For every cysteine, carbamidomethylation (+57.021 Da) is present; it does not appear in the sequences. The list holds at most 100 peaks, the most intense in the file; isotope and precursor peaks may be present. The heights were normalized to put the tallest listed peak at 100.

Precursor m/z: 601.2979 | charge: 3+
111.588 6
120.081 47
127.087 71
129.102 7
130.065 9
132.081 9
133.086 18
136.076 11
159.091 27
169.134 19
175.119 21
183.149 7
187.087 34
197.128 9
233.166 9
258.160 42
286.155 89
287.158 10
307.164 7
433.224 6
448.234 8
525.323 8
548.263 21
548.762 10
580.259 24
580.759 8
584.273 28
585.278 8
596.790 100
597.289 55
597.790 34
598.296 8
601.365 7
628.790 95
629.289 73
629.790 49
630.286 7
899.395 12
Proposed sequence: VWFLPPVCM[Oxidation]AHCIR [probable, 90%]
Modified residues: oxidation on M9; Calculated monoisotopic mass: 1800.8626 Da; Precursor error: +5.1 ppm; From protein: Constitutive coactivator of PPAR-gamma-like protein 1 (FAM120A, Q9NZB2); Residues: 136-149; Species: Homo sapiens; Measured neutral mass: 1800.872 Da; Residues the ladder does not order: V1-W2, P6-H11, C12-I13
Fragment ions: imm. F at 120.081, imm. W at 159.091, PV-CO internal at 169.134, y1 at 175.119, PV internal at 197.128, a2 at 258.160, b2 at 286.155, b2 iso1 at 287.158, b3 at 433.224, y3 at 448.234, y9-CH4SO 2+ at 548.263, y9-CH4SO 2+ iso1 at 548.762, y9 2+ at 580.259, y9 2+ iso1 at 580.759, y10-CH4SO 2+ at 596.790, y10-CH4SO 2+ iso1 at 597.289, y10-CH4SO 2+ iso2 at 597.790, y10-CH4SO 2+ iso3 at 598.296, y10 2+ at 628.790, y10 2+ iso1 at 629.289, y10 2+ iso2 at 629.790, y10 2+ iso3 at 630.286, y7-CH4SO at 899.395

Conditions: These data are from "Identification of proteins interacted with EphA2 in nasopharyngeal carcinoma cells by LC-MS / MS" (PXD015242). Biological source: Homo sapiens. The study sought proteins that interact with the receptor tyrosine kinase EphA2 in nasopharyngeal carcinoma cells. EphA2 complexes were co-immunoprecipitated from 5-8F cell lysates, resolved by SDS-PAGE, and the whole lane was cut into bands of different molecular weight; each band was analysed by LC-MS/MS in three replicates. Recorded for this sample: strain: 5-8F nasopharyngeal carcinoma cell line; material: cell lysate; health: nasopharyngeal carcinoma; extract: anti-EphA2 co-immunoprecipitate, SDS-PAGE in-gel tryptic digest. Proteolysis was carried out with trypsin. Acquisition details: instrument Q Exactive, fragmentation HCD.